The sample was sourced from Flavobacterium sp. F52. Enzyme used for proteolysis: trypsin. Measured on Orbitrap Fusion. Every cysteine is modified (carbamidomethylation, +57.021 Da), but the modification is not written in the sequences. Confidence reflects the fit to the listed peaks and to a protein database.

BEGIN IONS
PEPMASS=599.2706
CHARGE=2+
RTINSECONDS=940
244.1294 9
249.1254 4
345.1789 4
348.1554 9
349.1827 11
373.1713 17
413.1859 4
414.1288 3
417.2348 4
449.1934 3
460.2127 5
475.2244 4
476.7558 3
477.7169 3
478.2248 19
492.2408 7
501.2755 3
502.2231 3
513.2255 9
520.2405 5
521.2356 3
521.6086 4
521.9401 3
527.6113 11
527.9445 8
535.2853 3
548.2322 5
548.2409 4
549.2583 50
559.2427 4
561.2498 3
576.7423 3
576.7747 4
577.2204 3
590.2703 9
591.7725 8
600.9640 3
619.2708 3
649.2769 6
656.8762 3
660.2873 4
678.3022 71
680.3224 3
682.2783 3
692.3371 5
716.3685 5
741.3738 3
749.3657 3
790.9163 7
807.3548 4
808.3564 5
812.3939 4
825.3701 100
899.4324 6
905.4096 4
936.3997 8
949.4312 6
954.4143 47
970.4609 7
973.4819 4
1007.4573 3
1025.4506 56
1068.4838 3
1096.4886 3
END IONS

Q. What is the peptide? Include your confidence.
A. TAAEFEAESSR, near certain, 99%

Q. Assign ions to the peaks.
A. 244.1294 (b3), 345.1789 (a4), 348.1554 (AEF internal), 349.1827 (y3), 373.1713 (b4), 413.1859 (y7^2), 460.2127 (y4-H2O), 477.7169 (y8^2), 478.2248 (y4), 492.2408 (a5), 502.2231 (b5-H2O), 513.2255 (y9^2), 520.2405 (b5), 549.2583 (y5), 590.2703 (precursor-H2O^2), 649.2769 (b6), 660.2873 (y6-H2O), 678.3022 (y6), 807.3548 (y7-H2O), 808.3564 (y7-NH3), 825.3701 (y7), 936.3997 (b9), 954.4143 (y8), 1007.4573 (y9-H2O), 1025.4506 (y9), 1096.4886 (y10)

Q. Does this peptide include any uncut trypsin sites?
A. No, none.